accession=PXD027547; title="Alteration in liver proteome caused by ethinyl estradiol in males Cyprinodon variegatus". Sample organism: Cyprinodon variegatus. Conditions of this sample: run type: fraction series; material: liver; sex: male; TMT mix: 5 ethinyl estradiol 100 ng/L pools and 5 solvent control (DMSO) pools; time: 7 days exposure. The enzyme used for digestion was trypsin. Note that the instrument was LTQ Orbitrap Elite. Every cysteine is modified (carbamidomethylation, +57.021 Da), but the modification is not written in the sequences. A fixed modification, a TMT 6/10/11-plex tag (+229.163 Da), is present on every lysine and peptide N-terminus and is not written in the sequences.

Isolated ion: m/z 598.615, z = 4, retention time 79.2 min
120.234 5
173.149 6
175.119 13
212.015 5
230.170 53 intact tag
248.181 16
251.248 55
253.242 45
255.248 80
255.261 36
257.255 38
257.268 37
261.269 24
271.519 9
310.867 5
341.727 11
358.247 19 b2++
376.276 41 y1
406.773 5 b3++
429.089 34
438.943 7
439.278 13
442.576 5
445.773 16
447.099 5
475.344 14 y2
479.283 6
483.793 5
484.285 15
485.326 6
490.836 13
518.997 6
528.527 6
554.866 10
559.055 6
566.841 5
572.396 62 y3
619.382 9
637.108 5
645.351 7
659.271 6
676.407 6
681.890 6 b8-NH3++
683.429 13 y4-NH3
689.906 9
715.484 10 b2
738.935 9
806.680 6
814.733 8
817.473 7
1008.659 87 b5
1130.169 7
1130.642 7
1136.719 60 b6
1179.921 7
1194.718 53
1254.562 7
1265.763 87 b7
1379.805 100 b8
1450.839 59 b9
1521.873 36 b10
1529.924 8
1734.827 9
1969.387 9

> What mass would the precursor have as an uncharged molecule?
Computed: 2390.431 Da. Method: (m/z − 1.00728) × 4.

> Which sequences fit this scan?
- KQPPVQENAAAVQPVK - 0.99

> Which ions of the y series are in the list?
y1, y2 and y3.

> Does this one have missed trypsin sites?
The chain stayed uncut after K1, which makes 1.